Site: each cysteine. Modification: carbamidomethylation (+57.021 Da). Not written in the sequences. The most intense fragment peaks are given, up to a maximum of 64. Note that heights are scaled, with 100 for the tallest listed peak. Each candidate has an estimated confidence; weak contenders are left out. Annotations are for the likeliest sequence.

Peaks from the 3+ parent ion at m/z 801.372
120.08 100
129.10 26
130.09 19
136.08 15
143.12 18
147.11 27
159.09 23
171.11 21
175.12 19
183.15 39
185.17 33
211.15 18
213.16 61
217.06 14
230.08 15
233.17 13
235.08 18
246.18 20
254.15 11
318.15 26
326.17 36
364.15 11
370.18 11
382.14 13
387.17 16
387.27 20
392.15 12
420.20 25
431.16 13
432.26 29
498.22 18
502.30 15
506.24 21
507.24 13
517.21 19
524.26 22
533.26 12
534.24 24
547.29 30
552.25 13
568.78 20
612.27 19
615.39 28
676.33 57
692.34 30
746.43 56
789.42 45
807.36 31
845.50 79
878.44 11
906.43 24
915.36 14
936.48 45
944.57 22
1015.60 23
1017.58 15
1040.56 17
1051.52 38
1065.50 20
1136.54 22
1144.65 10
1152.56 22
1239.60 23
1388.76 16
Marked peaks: 120.08 imm(F) | 129.10 y(1)-H2O | 130.09 y(1)-NH3 | 143.12 a(2) | 147.11 y(1) | 159.09 imm(W) | 171.11 b(2) | 246.18 y(2) | 254.15 b(3)-CH4SO | 318.15 b(3) | 326.17 internal PLD | 364.15 internal TDF | 382.14 internal M[+15.9949]SF | 387.17 b(4)-H2O | 431.16 internal EDW | 432.26 y(3) | 524.26 a(5) | 534.24 b(5)-H2O | 547.29 y(4) | 552.25 b(5) | 612.27 internal PLDGNN[+0.9840] | 676.33 y(5) | 789.42 y(6) | 936.48 y(7) | 1051.52 y(8) | 1152.56 y(9) | 1239.60 y(10)
Plausible peptides:
1. GLM[+15.9949]SFPLDGNN[+0.9840]STDFIEDWVK - 0.45
2. GLM[+15.9949]SFPLDGN[+0.9840]NSTDFIEDWVK - 0.45

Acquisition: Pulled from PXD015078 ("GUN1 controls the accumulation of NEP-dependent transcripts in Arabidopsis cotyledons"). The sample under study is from Arabidopsis thaliana. Experimental condition: strain: Col-0; genotype: wild type; material: seedlings (cotyledons); treatment: none (no lincomycin); time: 6 days after sowing; extract: soluble protein fraction. Digestion was done with trypsin. Acquired on Q Exactive.